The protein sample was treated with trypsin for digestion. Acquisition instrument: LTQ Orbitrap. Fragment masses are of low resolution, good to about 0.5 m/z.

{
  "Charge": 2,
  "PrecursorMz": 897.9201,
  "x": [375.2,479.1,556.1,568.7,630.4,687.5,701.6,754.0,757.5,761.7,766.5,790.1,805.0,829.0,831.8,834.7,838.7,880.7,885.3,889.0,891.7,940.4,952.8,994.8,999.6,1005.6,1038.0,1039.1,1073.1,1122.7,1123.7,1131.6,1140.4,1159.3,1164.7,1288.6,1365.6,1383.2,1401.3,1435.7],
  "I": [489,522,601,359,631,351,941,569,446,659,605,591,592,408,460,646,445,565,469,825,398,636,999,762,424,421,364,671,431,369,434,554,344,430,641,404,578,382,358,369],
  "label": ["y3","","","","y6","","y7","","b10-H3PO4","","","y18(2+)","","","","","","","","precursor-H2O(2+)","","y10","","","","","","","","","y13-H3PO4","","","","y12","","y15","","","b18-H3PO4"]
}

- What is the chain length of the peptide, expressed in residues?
  Its length is 20 residues.

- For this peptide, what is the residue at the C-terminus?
  Arginine, i.e. R.

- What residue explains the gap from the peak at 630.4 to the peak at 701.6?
  The difference is 71.2, which corresponds to alanine (A), residue mass 71.0.

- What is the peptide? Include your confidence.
  * DTAAAGSGGS[Phospho]PAAAAALLSR (prob. 0.95)

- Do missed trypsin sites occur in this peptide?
  No missed cleavages.

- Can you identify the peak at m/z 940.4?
  That's y10 at m/z 940.4, in other words the last 10 residues (PAAAAALLSR), charge 1+.

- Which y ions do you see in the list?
  y3, y6, y7, y10, y12, y15 and y18.